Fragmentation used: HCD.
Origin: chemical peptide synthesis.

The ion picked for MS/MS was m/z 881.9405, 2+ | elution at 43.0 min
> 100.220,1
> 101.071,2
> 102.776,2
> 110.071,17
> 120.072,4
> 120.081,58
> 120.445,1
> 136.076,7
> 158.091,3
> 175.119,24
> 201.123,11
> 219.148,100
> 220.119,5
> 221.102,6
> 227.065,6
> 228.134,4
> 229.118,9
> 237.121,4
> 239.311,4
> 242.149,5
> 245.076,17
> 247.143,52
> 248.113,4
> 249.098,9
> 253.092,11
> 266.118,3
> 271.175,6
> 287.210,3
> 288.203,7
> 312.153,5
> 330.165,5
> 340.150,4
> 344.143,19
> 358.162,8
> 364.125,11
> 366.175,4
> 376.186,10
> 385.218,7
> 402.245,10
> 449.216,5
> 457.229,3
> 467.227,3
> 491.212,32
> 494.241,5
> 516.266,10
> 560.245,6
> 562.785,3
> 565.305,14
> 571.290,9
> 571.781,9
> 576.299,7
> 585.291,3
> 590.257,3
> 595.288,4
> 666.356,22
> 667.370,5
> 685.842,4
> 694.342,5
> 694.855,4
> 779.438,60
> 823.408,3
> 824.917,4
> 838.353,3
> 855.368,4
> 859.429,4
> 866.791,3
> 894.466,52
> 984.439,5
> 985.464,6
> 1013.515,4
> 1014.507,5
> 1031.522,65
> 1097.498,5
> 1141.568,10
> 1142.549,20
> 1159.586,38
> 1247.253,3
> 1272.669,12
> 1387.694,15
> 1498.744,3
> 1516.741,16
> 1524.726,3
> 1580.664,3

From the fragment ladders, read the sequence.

Precursor m/z = 881.9405, charge = 2+, neutral mass = 1761.866 Da.

Here is the y series, read from the C-terminus and starting from water plus a proton (19.018):
y1 175.119: +156.101 = R
y2 288.203: +113.084 = L/I
y3 402.245: +114.042 = N
y4 565.305: +163.060 = Y
y5 666.356: +101.051 = T
y6 779.438: +113.082 = L/I
y7 894.466: +115.028 = D
y8 1031.522: +137.056 = H
y9 1159.586: +128.064 = Q
y10 1272.669: +113.083 = L/I
y11 1387.694: +115.025 = D
y12 1516.741: +129.047 = E
From the last y ion to the whole peptide (MH+): 246.13 = a gap (could be F + V, in either order)

The b series goes from the N-terminus, and its starting value is a proton (1.007):
b2 247.143: +246.136 = a gap (could be F + V, in either order)
b3 376.186: +129.043 = E
b4 491.212: +115.026 = D
b ion 984.439: +493.227 = an unread stretch

What the steps support is <gap 246.136>EDLQHDLTYNLR; they leave the rest open. Mass does not tell L from I, so L stands for either.

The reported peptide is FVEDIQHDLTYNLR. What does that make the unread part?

The gap of 246.136 is FV, calculated 246.137.
The whole peptide comes to 1761.869 Da, against 1761.866 measured.

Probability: 0.99
Marked peaks: 101.071 (imm Q), 110.071 (imm H), 120.081 (imm F), 136.076 (imm Y), 158.091 (y(1)-NH3), 175.119 (y(1)), 201.123 (int(VE-CO)), 219.148 (a(2)), 227.065 (int(ED-H2O)), 228.134 (int(NL)), 229.118 (int(VE)), 242.149 (int(IQ)), 245.076 (int(ED)), 247.143 (b(2)), 253.092 (int(HD)), 271.175 (y(2)-NH3), 288.203 (y(2)), 312.153 (int(DLT-H2O)), 330.165 (int(DLT)), 340.150 (int(EDI-H2O)), 344.143 (int(VED)), 358.162 (int(EDI)), 366.175 (int(HDL)), 376.186 (b(3)), 385.218 (y(3)-NH3), 402.245 (y(3)), 457.229 (int(VEDI)), 467.227 (int(HDLT)), 491.212 (b(4)), 516.266 (y(8)^2+), 565.305 (y(4)), 571.290 (y(9)-H2O^2+), 571.781 (y(9)-NH3^2+), 666.356 (y(5)), 685.842 (y(11)-NH3^2+), 779.438 (y(6)), 894.466 (y(7)), 984.439 (b(8)), 1013.515 (y(8)-H2O), 1014.507 (y(8)-NH3), 1031.522 (y(8)), 1141.568 (y(9)-H2O), 1142.549 (y(9)-NH3), 1159.586 (y(9)), 1272.669 (y(10)), 1387.694 (y(11)), 1516.741 (y(12))